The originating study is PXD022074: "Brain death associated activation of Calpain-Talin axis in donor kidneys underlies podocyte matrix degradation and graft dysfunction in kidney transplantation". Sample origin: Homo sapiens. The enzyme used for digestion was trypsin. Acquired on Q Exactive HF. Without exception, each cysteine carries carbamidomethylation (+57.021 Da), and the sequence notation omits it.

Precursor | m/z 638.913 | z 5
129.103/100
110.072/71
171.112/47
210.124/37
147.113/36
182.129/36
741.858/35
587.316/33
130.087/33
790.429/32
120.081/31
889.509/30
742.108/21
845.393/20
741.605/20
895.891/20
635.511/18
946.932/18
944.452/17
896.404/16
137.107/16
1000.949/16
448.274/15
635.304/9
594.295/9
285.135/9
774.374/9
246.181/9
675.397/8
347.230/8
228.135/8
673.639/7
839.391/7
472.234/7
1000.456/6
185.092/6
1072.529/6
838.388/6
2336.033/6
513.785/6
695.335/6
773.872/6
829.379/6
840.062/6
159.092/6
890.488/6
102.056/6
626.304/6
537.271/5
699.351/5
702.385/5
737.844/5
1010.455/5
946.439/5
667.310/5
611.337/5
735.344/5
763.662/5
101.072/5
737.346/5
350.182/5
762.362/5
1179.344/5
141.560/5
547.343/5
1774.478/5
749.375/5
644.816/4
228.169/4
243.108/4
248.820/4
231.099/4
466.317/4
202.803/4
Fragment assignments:
- 147.113: y1 +K
- 246.181: y2 +V
- 347.230: y3 +T
- 448.274: y4 +T
- 547.343: y5 +V
- 675.397: y6 +Q
- 790.429: y7 +D
- 889.509: y8 +V
- 513.785: y9++ +H
- 587.316: y10++ +F
- 773.872: y13++ +EED
- 838.388: y14++ +E
- 946.439: y16++ +DT
- 228.135: b2 +(+42.01)-GK
- 699.351: b5 +WER
- 350.182: b5++
- 472.234: b7++ +PF
- 1072.529: b8 +E
- 839.391: b20+++
- 129.103: y1-H2O
- 130.087: y1-NH3
- 228.169: y2-H2O
- 829.379: y14-H2O++
- 210.124: b2-H2O
- 749.375: b12-H2O++
- 1000.456: b16-H2O++
- 1000.949: b16-NH3++
- 635.304: precursor-H2O^5
- 635.511: precursor-NH3^5
- 231.099: int(TE)
- 285.135: int(FH)
- 101.072: imm. Q
- 102.056: imm. E
- 110.072: imm. H
- 120.081: imm. F
- 159.092: imm. W
- 774.374: y13++ M+1
Candidates:
1. (+42.01)-GKWERPFEVKDTEEEDFHVDQVTTVK - very likely
Backbone bonds with an ion: 17 of 25
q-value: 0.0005
Taxon: Homo sapiens
Neutral mass: 3189.529 Da
Order not fixed by the main ion series: G1-K2, W3-R5, P6-F7, V9-K10, D11-T12, E14-D16